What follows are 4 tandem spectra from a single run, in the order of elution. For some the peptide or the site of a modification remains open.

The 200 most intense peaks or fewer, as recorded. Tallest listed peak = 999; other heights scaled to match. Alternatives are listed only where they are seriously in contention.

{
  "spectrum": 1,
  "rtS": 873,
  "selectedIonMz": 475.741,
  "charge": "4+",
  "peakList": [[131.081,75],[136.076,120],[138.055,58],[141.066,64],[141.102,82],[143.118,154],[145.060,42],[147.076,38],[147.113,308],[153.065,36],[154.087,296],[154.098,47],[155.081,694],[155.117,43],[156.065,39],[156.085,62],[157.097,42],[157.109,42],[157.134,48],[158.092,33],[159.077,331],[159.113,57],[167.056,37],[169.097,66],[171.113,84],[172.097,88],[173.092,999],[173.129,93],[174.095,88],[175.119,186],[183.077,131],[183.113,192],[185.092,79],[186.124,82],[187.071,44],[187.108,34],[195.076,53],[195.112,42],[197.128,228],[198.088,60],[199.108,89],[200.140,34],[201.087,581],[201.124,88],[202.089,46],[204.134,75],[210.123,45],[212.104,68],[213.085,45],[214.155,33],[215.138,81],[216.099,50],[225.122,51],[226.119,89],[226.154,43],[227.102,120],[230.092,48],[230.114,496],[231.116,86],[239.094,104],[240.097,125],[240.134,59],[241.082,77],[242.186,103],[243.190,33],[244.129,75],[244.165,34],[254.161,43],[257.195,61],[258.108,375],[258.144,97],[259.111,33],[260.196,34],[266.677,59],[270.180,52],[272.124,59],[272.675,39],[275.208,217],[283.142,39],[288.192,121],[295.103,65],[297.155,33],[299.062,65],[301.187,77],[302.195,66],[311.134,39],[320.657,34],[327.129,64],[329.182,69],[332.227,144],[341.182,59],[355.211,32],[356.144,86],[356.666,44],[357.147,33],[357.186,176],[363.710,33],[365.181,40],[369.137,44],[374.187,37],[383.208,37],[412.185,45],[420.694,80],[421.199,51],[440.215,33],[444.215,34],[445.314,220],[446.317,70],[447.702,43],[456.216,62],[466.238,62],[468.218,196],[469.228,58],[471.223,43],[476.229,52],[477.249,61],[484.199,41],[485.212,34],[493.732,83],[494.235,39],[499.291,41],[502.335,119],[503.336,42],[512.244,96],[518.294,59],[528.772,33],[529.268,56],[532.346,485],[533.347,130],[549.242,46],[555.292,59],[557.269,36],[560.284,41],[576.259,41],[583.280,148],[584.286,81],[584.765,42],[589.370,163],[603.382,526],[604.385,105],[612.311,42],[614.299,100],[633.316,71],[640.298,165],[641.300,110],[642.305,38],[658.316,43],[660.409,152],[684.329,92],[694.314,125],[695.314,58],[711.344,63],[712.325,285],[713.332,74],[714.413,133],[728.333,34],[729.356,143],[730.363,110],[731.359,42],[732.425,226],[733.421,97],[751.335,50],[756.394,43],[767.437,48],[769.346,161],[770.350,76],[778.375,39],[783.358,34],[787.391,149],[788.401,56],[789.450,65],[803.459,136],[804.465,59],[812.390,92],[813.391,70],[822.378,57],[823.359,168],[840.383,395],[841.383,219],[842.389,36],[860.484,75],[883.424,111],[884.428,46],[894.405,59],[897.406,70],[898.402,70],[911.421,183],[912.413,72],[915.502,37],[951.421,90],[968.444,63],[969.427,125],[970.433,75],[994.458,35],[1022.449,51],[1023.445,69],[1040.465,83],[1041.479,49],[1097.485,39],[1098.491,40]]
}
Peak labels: none made
Possible peptides: no reliable match

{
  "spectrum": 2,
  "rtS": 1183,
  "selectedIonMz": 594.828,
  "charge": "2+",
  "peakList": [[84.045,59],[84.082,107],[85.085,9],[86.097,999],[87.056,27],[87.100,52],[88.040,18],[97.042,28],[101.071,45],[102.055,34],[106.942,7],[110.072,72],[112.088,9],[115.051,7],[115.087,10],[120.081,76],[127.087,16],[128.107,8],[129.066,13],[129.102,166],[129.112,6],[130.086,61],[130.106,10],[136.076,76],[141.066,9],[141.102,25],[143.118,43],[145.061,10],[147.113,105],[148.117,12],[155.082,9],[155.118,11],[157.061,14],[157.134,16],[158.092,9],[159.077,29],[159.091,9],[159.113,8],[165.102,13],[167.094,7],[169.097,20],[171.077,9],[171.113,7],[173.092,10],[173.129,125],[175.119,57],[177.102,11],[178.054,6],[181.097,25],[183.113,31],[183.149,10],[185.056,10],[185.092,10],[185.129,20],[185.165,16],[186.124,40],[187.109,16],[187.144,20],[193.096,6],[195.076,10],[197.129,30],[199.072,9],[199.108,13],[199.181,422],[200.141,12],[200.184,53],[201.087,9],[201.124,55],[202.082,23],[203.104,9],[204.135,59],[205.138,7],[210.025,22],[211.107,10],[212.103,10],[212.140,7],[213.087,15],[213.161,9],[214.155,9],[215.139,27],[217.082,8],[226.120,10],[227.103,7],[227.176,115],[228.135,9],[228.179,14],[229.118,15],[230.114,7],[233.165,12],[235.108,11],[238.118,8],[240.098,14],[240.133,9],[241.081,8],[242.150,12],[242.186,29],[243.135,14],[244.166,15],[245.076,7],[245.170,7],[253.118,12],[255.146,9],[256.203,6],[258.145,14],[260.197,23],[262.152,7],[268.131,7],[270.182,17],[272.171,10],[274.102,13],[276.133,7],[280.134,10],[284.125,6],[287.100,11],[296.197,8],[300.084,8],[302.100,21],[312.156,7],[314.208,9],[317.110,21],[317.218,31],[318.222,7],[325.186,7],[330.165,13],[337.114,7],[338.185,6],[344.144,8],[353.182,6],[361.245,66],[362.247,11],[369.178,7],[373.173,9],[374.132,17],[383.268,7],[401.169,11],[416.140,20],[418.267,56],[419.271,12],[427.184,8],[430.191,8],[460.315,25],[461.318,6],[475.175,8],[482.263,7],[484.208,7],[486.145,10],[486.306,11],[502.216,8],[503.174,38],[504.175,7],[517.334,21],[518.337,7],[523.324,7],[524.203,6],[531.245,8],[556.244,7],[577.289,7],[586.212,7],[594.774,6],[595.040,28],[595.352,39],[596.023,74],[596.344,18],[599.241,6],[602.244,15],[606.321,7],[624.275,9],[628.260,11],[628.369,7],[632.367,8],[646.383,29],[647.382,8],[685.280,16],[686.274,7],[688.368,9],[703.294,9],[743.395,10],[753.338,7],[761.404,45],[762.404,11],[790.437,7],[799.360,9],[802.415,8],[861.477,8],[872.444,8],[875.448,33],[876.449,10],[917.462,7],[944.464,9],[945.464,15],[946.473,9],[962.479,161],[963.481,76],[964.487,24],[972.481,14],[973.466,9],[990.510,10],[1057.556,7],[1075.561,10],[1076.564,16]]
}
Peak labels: 147.113 is y1 +K, 260.197 is y2 +I, 361.245 is y3 +T, 460.315 is y4 +V, 646.383 is y5 +E[Carbamidomethyl], 761.404 is y6 +D, 875.448 is y7 +N, 962.479 is y8 +S, 1075.561 is y9 +L, 227.176 is b2 +LL, 314.208 is b3 +S, 129.102 is y1-18, 130.086 is y1-17, 242.186 is y2-18, 628.369 is y5-18, 743.395 is y6-18, 944.464 is y8-18, 1057.556 is y9-18, 296.197 is b3-18, 199.181 is a2, 173.129 is int LS-28, 183.113 is int LS-18, 187.144 is int TI-28, 197.129 is int TI-18, 201.124 is int LS, 202.082 is int SN, 215.139 is int TI, 274.102 is int DE[Carbamidomethyl]-28, 302.100 is int DE[Carbamidomethyl], 317.110 is int SND, 401.169 is int DE[Carbamidomethyl]V, 416.140 is int NDE[Carbamidomethyl], 430.191 is int LSND, 502.216 is int DE[Carbamidomethyl]VT, 503.174 is int SNDE[Carbamidomethyl], 84.082 is K-17 immonium, 86.097 is L/I immonium, 87.056 is N immonium, 88.040 is D immonium, 85.085 is K-17 immonium 13C, 87.100 is L/I immonium 13C, 130.106 is y1-18 13C, 148.117 is y1 13C, 200.184 is a2 13C, 228.179 is b2 13C, 362.247 is y3 13C, 461.318 is y4 13C, 504.175 is int SNDE[Carbamidomethyl] 13C, 647.382 is y5 13C, 762.404 is y6 13C, 876.449 is y7 13C, 963.481 is y8 13C, 964.487 is y8 13C2
Possible peptides: {"LLSNDE[Carbamidomethyl]VTIK": "tentative, 55%", "LLSND[Carbamidomethyl]EVTIK": "doubtful, 15%"}
The site of the modification is ambiguous.

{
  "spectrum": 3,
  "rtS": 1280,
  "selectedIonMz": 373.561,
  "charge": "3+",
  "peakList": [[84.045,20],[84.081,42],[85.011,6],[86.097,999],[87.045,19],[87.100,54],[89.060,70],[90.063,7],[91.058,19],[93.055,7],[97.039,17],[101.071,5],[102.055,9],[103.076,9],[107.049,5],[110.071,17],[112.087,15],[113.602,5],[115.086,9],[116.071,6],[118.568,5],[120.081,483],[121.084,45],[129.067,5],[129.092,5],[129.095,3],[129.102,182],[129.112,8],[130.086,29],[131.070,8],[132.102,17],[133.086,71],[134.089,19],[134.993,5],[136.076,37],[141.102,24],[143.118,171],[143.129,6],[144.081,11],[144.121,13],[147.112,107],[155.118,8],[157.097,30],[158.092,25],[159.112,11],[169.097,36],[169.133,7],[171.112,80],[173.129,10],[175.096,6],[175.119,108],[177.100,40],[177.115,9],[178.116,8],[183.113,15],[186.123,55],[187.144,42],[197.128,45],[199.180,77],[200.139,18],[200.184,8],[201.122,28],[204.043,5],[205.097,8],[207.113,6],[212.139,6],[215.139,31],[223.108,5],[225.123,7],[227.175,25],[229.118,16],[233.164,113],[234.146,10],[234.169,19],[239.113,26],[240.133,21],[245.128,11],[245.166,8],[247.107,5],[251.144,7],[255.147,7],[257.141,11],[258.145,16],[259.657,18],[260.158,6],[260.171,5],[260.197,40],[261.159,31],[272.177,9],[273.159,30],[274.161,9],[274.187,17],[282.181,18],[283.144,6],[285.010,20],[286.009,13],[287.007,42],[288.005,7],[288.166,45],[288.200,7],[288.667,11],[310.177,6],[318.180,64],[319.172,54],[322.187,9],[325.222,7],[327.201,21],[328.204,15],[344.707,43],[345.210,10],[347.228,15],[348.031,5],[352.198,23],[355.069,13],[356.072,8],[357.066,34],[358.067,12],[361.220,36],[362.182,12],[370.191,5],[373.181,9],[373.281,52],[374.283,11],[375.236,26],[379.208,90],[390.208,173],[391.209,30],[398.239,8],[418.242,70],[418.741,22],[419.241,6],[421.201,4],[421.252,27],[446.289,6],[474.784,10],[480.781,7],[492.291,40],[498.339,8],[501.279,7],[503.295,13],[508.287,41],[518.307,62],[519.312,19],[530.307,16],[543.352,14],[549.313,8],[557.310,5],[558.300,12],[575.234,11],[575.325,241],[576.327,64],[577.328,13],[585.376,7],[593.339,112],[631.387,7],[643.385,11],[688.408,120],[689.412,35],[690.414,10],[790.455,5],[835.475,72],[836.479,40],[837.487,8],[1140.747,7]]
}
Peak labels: 175.119 is y1 +R, 319.172 is y3 +GS, 390.208 is y4 +A, 575.325 is y5 +K[Carbamidomethyl], 288.166 is y5^2, 688.408 is y6 +I, 344.707 is y6^2, 835.475 is y7 +F, 418.242 is y7^2, 474.784 is y8^2 +L, 503.295 is y9^2 +G, 171.112 is b2 +IG, 158.092 is y1-17, 557.310 is y5-18, 558.300 is y5-17, 143.118 is a2, 101.071 is int AG-28, 129.067 is int AG, 233.164 is int LF-28, 261.159 is int LF, 318.180 is int GLF, 86.097 is L/I immonium, 112.087 is R-17 immonium, 120.081 is F immonium, 129.112 is R immonium, 87.100 is L/I immonium 13C, 121.084 is F immonium 13C, 144.121 is a2 13C, 234.169 is int LF-28 13C, 288.667 is y5^2 13C, 345.210 is y6^2 13C, 391.209 is y4 13C, 418.741 is y7^2 13C, 419.241 is y7^2 13C2, 576.327 is y5 13C, 577.328 is y5 13C2, 689.412 is y6 13C, 690.414 is y6 13C2, 836.479 is y7 13C, 837.487 is y7 13C2
Possible peptides: {"IGLFIK[Carbamidomethyl]AGSR": "leaning, 75%"}

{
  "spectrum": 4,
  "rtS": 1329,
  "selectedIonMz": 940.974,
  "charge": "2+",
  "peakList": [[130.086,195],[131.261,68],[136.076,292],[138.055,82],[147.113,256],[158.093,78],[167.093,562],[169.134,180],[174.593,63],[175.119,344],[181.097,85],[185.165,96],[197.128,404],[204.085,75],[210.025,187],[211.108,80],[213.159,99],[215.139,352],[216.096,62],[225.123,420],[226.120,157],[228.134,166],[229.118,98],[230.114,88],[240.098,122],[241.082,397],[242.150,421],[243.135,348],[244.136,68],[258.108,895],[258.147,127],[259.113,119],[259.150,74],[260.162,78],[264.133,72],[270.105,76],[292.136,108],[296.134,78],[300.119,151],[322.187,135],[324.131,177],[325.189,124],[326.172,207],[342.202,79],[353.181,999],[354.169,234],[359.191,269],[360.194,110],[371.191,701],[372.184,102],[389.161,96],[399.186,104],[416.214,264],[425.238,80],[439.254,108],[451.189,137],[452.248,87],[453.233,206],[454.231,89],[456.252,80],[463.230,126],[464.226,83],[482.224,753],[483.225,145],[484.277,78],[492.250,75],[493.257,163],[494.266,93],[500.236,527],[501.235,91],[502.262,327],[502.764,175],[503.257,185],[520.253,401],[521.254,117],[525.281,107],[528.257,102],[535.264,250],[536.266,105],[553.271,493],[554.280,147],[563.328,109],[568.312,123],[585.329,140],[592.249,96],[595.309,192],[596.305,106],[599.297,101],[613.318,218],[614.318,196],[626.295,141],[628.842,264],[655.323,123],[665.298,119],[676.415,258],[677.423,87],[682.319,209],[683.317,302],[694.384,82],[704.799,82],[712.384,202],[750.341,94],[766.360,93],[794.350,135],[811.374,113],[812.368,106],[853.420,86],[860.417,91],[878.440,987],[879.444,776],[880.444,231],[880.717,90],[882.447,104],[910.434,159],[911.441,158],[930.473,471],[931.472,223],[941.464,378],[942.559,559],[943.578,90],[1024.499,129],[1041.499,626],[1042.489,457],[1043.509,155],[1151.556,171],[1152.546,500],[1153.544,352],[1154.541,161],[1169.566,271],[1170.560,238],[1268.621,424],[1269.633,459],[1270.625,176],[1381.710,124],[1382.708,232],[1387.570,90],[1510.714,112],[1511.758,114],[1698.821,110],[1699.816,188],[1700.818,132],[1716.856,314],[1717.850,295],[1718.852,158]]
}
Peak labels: 147.113 is y1 +K, 416.214 is y3 +PD[Carbamidomethyl], 553.271 is y4 +H, 682.319 is y5 +E, 878.440 is y7 +PV, 1041.499 is y8 +Y, 1169.566 is y9 +Q, 1268.621 is y10 +V, 1381.710 is y11 +L, 243.135 is b2 +EL, 371.191 is b3 +Q, 500.236 is b4 +E, 613.318 is b5 +L, 712.384 is b6 +V, 130.086 is y1-17, 399.186 is y3-17, 535.264 is y4-18, 665.298 is y5-17, 860.417 is y7-18, 1151.556 is y9-18, 1152.546 is y9-17, 626.295 is y10-17^2, 225.123 is b2-18, 353.181 is b3-18, 354.169 is b3-17, 482.224 is b4-18, 595.309 is b5-18, 694.384 is b6-18, 215.139 is a2, 169.134 is int PV-28, 185.165 is int LV-28, 197.128 is int PV, 211.108 is int VE-18, 213.159 is int LV, 228.134 is int VQ, 229.118 is int VE, 230.114 is int QE-28, 240.098 is int QE-18, 242.150 is int LQ, 258.108 is int QE, 326.172 is int PVE, 342.202 is int ELV, 360.194 is int YPV, 463.230 is int PVEH, 484.277 is int LQEL, 136.076 is Y immonium, 244.136 is b2 13C, 259.113 is int QE 13C, 483.225 is b4-18 13C, 501.235 is b4 13C, 536.266 is y4-18 13C, 554.280 is y4 13C, 879.444 is y7 13C, 880.444 is y7 13C2, 1153.544 is y9-17 13C, 1154.541 is y9-17 13C2, 1170.560 is y9 13C, 1269.633 is y10 13C, 1270.625 is y10 13C2
Possible peptides: {"ELQELVQYPVEHPD[Carbamidomethyl]K": "tentative, 60%", "ELQELVQYPVEH[Carbamidomethyl]PDK": "doubtful, 10%"}
The site of the modification is ambiguous.

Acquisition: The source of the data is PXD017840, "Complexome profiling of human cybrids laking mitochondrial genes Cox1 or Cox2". The sample derives from Homo sapiens. Complexome profiling asks how mitochondrial respiratory chain complexes and supercomplexes depend on each other structurally. Conditions of this sample: run type: fraction series; strain: 143B osteosarcoma-derived cybrid; genotype: lacking mitochondrial MT-CO1 (Cox1); extract: blue-native gel slice, in-gel tryptic digest; fraction: 31. Digestion was done with trypsin. Acquisition: HCD on Q Exactive.